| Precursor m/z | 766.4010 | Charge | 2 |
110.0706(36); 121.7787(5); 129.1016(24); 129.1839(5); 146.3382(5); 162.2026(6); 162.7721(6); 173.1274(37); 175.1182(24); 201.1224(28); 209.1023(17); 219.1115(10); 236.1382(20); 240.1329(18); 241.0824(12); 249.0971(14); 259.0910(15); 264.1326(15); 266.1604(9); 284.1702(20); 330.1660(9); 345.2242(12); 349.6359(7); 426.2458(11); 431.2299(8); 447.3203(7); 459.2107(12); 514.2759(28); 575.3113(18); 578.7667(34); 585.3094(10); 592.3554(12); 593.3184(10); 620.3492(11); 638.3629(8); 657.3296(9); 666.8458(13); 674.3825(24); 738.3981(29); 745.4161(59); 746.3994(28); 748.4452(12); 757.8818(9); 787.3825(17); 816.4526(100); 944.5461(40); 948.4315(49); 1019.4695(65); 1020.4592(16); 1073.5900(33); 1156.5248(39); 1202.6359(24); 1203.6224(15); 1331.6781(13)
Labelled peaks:
173.1274  a_2+
175.1182  y_1+
201.1224  b_2+
241.0824  int. EE-H2O
259.0910  int. EE
330.1660  b_3+
345.2242  y_3+
459.2107  b_4+
575.3113  y_5+
657.3296  y_12-H2O++
674.3825  y_6+
745.4161  y_7+
757.8818  precursor-NH3++
787.3825  b_7+
816.4526  y_8+
944.5461  y_9+
1073.5900  y_10+
1202.6359  y_11+
1331.6781  y_12+
Likeliest peptide: SLEEEKAAVTEAVR, high
Modifications: none
Precursor error: -1.0 ppm
Share of listed intensity explained: 44%
Protein's organism: Homo sapiens
Observed mass: 1530.787 Da
Residues whose order the peaks leave open: S1-L2, T10-E11, A12-V13

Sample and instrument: The sample analysed here came from Homo sapiens. Conditions of this sample: strain: HEK293T; material: cells; treatment: bait: NME4. The protease used was trypsin. Spectra from Q Exactive HF, fragmentation method HCD.